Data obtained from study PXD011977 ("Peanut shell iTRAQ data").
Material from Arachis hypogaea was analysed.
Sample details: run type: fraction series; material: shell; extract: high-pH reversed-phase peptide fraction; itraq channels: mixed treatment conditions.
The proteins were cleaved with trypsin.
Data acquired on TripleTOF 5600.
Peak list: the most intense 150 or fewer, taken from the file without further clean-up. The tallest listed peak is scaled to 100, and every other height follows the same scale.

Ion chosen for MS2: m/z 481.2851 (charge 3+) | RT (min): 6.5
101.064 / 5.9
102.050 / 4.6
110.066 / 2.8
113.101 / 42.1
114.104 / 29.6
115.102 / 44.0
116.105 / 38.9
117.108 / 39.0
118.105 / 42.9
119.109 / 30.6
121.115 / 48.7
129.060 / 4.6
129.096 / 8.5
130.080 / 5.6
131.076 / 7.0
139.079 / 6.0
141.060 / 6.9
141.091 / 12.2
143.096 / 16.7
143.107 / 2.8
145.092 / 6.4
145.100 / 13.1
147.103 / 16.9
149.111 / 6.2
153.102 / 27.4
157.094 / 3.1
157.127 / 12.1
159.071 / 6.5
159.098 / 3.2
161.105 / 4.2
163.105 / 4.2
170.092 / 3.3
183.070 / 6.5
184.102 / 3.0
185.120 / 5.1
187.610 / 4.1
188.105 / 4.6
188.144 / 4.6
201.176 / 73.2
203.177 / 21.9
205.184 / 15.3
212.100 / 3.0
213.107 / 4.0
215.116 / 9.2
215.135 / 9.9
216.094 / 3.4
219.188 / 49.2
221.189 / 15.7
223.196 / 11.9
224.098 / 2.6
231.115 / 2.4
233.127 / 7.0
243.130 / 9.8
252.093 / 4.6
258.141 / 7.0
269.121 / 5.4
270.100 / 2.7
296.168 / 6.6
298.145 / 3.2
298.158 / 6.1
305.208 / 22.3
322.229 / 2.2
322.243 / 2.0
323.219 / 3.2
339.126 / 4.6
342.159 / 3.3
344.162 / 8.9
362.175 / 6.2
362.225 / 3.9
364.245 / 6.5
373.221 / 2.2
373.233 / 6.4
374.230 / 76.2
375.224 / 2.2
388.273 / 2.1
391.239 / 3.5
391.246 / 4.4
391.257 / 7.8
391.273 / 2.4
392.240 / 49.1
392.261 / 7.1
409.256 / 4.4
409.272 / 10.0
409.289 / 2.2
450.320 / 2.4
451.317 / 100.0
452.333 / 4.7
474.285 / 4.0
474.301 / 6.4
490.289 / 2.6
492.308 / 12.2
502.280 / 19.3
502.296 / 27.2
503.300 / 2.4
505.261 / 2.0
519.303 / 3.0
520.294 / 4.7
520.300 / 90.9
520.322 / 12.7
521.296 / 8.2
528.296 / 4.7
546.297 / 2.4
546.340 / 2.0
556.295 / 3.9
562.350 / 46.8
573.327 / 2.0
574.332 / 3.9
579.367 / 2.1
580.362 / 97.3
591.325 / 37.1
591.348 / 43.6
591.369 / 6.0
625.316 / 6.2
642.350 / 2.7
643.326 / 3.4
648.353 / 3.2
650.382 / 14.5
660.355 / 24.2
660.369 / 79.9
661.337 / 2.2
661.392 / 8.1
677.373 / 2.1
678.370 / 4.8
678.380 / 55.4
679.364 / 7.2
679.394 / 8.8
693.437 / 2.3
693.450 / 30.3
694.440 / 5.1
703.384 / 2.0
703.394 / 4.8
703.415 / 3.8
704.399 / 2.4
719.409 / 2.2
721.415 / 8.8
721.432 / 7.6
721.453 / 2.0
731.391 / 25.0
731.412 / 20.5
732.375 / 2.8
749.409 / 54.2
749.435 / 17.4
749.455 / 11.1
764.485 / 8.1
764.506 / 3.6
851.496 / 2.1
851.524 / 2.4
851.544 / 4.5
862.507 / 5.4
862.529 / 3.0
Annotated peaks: 451.317 = y1 +K(+304.21) | 580.362 = y2 +E | 693.450 = y3 +L | 764.485 = y4 +A | 851.524 = y5 +S | 392.240 = b1 +(+304.21)-S | 520.300 = b2 +Q | 591.348 = b3 +A | 678.370 = b4 +S | 749.409 = b5 +A | 862.507 = b6 +L | 562.350 = y2-H2O | 374.230 = y4-NH3^2+ | 502.296 = b2-H2O | 573.327 = b3-H2O | 660.369 = b4-H2O | 661.337 = b4-NH3 | 731.391 = b5-H2O | 732.375 = b5-NH3 | 364.245 = a1 | 492.308 = a2 | 650.382 = a4 | 721.415 = a5 | 721.432 = precursor^2+ | 113.101 = reporter | 114.104 = reporter | 115.102 = reporter | 116.105 = reporter | 117.108 = reporter | 118.105 = reporter | 119.109 = reporter | 121.115 = reporter | 503.300 = b2-H2O iso1
Best hit: (+304.21)-SQASALEK(+304.21), near certain
Calculated monoisotopic mass: 1440.8398 Da
Precursor mass error: -4.4 ppm
Share of listed intensity explained: 54%
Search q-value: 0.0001
Precursor neutral mass: 1440.833 Da